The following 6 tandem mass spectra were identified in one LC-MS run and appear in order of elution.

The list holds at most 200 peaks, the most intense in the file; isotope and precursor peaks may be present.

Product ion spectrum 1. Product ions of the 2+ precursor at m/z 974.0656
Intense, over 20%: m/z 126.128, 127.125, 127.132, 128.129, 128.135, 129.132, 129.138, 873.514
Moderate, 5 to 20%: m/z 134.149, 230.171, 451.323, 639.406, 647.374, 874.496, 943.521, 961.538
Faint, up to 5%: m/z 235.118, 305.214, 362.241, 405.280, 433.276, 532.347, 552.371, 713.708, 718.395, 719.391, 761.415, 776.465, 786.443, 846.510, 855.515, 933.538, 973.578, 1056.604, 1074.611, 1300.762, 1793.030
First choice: [TMTpro]-GAVDGGLSIPHSTK[TMTpro]
Conf.: near certain, 99%
Other candidates: -
Protein's organism: Mus musculus
Peak annotations: [(126.128, "tag reporter"), (127.125, "tag reporter"), (127.132, "tag reporter"), (128.129, "tag reporter"), (128.135, "tag reporter"), (129.132, "tag reporter"), (129.138, "tag reporter"), (134.149, "tag reporter"), (235.118, "int(PH)"), (305.214, "cleaved tag"), (362.241, "b1"), (405.280, "a2"), (433.276, "b2"), (451.323, "y1"), (532.347, "b3"), (552.371, "y2"), (639.406, "y3"), (647.374, "b4"), (761.415, "b6"), (776.465, "y4"), (846.510, "a7"), (855.515, "y5-H2O"), (873.514, "y5"), (874.496, "b7"), (933.538, "a8"), (943.521, "b8-H2O"), (961.538, "b8"), (1056.604, "b9-H2O"), (1074.611, "b9"), (1300.762, "y10")]

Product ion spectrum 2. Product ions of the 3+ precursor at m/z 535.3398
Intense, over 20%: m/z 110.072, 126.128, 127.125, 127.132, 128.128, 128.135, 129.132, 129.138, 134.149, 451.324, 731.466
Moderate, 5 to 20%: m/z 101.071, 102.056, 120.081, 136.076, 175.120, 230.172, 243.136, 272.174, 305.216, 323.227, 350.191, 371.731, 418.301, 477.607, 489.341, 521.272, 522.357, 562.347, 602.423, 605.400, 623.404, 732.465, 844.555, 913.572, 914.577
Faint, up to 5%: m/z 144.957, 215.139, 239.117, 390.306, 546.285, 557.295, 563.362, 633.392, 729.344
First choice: [TMTpro]-LALELHTAK[TMTpro]
Conf.: near certain, 99%
Other candidates: -
Protein's organism: Mus musculus
Peak annotations: [(102.056, "immonium E"), (110.072, "immonium H"), (126.128, "tag reporter"), (127.125, "tag reporter"), (127.132, "tag reporter"), (128.128, "tag reporter"), (128.135, "tag reporter"), (129.132, "tag reporter"), (129.138, "tag reporter"), (134.149, "tag reporter"), (215.139, "int(LE-CO)"), (239.117, "int(HT)"), (243.136, "int(LE)"), (305.216, "cleaved tag"), (371.731, "y4-H2O++"), (390.306, "a1"), (418.301, "b1"), (451.324, "y1"), (489.341, "b2"), (522.357, "y2"), (602.423, "b3"), (605.400, "y3-H2O"), (623.404, "y3"), (731.466, "b4"), (732.465, "b4 isotope"), (844.555, "b5")]

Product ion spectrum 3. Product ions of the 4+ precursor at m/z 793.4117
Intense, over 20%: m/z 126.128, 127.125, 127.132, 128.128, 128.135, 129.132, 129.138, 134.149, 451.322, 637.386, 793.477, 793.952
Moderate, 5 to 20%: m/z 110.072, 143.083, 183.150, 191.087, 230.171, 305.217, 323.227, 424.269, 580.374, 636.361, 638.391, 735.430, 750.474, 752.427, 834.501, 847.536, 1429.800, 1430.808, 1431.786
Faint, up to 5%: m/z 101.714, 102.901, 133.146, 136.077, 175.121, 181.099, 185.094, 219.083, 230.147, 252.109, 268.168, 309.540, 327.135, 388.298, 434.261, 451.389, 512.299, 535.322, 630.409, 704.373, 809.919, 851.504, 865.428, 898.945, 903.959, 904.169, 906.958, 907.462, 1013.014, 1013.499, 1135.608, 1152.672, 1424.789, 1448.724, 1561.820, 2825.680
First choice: [TMTpro]-SMTSSFLSSSEIHNPDPTTPLGEK[TMTpro]
Conf.: very likely, 90%
Other candidates: -
Protein's organism: Mus musculus
Peak annotations: [(110.072, "immonium H"), (126.128, "tag reporter"), (127.125, "tag reporter"), (127.132, "tag reporter"), (128.128, "tag reporter"), (128.135, "tag reporter"), (129.132, "tag reporter"), (129.138, "tag reporter"), (133.146, "tag reporter"), (134.149, "tag reporter"), (268.168, "int(PLG)"), (305.217, "cleaved tag"), (327.135, "int(NPD)"), (424.269, "y5++"), (451.322, "y1"), (580.374, "y2"), (637.386, "y3"), (638.391, "y3 isotope"), (750.474, "y4"), (847.536, "y5"), (906.958, "b14++"), (907.462, "b14++ isotope"), (1448.724, "b11"), (1561.820, "b12")]
Another precursor seems to contribute: [TMTpro]-ETTVVWDK[TMTpro]/2 at m/z 793.46, with b3 636.361, b4 735.430, b5 834.501, y4 851.504, b7 1135.608, y7 1152.672

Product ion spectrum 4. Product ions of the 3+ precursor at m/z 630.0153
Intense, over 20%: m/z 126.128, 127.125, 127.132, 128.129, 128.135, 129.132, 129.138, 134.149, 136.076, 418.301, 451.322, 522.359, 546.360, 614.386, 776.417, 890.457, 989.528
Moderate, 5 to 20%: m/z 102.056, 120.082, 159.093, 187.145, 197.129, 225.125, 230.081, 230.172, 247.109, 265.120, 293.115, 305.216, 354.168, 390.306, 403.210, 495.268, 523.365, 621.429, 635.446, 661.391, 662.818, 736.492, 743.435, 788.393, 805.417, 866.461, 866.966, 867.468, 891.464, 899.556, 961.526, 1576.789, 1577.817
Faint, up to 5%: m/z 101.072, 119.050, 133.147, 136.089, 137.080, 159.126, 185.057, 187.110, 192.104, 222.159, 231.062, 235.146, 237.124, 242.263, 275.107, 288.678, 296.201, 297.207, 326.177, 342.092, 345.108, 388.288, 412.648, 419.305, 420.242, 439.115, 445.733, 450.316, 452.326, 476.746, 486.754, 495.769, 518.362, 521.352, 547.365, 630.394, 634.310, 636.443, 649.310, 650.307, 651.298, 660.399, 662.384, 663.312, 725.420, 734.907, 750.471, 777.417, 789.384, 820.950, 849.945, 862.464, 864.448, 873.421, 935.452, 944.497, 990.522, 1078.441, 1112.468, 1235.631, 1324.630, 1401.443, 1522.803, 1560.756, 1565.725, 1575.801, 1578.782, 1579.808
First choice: [TMTpro]-DRNDFWEGIK[TMTpro]
Conf.: near certain, 99%
Other candidates: -
Protein's organism: Mus musculus
Peak annotations: [(102.056, "immonium E"), (120.082, "immonium F"), (126.128, "tag reporter"), (127.125, "tag reporter"), (127.132, "tag reporter"), (128.129, "tag reporter"), (128.135, "tag reporter"), (129.132, "tag reporter"), (129.138, "tag reporter"), (133.147, "tag reporter"), (134.149, "tag reporter"), (159.093, "immonium W"), (288.678, "b2++"), (305.216, "cleaved tag"), (403.210, "b4++"), (420.242, "b1"), (451.322, "y1"), (452.326, "y1 isotope"), (476.746, "b5++"), (621.429, "y3"), (634.310, "b7++"), (662.818, "b8++"), (734.907, "y9++"), (750.471, "y4"), (777.417, "a4"), (788.393, "b4-NH3"), (805.417, "b4"), (935.452, "b5-NH3"), (1324.630, "b8")]

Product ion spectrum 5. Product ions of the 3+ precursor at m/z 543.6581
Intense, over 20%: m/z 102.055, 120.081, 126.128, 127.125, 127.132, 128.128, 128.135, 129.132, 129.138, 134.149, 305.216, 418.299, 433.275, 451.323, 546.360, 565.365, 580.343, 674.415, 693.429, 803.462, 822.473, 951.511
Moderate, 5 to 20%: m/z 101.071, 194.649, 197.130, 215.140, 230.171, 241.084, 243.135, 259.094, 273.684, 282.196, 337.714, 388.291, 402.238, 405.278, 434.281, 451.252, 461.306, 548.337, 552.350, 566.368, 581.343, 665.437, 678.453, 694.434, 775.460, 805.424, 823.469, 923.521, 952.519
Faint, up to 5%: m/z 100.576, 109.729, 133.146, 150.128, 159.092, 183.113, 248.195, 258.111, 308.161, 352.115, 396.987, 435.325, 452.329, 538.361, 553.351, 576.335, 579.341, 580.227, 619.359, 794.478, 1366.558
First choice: [TMTpro]-QFLEEINK[TMTpro]
Conf.: near certain, 99%
Other candidates: -
Protein's organism: Mus musculus
Peak annotations: [(101.071, "immonium Q"), (102.055, "immonium E"), (120.081, "immonium F"), (126.128, "tag reporter"), (127.125, "tag reporter"), (127.132, "tag reporter"), (128.128, "tag reporter"), (128.135, "tag reporter"), (129.132, "tag reporter"), (129.138, "tag reporter"), (133.146, "tag reporter"), (134.149, "tag reporter"), (215.140, "int(LE-CO)"), (241.084, "int(EE-H2O)"), (243.135, "int(LE)"), (259.094, "int(EE)"), (305.216, "cleaved tag"), (405.278, "a1"), (433.275, "b1"), (434.281, "b1 isotope"), (451.323, "y1"), (452.329, "y1 isotope"), (548.337, "y2-NH3"), (552.350, "a2"), (553.351, "a2 isotope"), (565.365, "y2"), (566.368, "y2 isotope"), (580.343, "b2"), (581.343, "b2 isotope"), (665.437, "a3"), (678.453, "y3"), (693.429, "b3"), (694.434, "b3 isotope"), (794.478, "a4"), (822.473, "b4"), (823.469, "b4 isotope"), (923.521, "a5"), (951.511, "b5"), (952.519, "b5 isotope")]

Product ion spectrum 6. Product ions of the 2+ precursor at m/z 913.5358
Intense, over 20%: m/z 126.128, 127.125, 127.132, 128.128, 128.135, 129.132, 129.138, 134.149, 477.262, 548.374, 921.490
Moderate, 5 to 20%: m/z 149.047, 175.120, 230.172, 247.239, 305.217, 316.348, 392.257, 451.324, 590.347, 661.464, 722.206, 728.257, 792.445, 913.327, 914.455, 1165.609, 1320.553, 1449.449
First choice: [TMTpro]-GDLTTEPFLPK[TMTpro]
Conf.: near certain, 99%
Other candidates: -
Protein's organism: Mus musculus
Peak annotations: [(126.128, "tag reporter"), (127.125, "tag reporter"), (127.132, "tag reporter"), (128.128, "tag reporter"), (128.135, "tag reporter"), (129.132, "tag reporter"), (129.138, "tag reporter"), (134.149, "tag reporter"), (305.217, "cleaved tag"), (451.324, "y1"), (477.262, "b2"), (548.374, "y2"), (590.347, "b3"), (661.464, "y3"), (792.445, "b5"), (921.490, "b6"), (1165.609, "b8")]

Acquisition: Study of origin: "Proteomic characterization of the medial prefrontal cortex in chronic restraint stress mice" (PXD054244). This one is from Mus musculus. Chronic restraint stress was used to model depression in mice, and proteins of the medial prefrontal cortex were compared between stressed and control mice by TMT-labelled quantitative proteomics. Differential proteins were analysed for functional enrichment, pointing to synaptic function, autophagy and Wnt2b/beta-catenin signalling. Recorded for this sample: material: medial prefrontal cortex. The proteins were cleaved with trypsin. The mass spectrometer used for acquisition was Orbitrap Fusion Lumos.